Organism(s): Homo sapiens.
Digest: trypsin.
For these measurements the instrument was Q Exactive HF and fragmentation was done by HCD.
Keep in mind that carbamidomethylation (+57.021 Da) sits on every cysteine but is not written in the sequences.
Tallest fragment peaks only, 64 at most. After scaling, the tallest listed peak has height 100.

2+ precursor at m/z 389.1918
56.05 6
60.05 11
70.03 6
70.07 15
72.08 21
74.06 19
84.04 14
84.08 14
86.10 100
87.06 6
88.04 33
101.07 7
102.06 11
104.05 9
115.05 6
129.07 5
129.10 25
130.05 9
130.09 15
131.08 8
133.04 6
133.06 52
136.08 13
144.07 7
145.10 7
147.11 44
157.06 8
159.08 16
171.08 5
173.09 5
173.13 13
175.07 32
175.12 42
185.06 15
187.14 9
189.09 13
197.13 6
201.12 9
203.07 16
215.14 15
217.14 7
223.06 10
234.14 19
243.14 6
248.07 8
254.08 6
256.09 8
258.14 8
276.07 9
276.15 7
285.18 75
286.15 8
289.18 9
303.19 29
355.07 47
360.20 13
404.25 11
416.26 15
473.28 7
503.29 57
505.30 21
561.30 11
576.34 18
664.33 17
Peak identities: y1 at 175.12 | y5 at 561.30 | a1 at 60.05 | a2 at 189.09 | imm E-18 at 84.04 | imm L/I at 86.10 | imm E at 102.06
Assignment: SESELGR
Estimated confidence: 0.45
Also possible: none in contention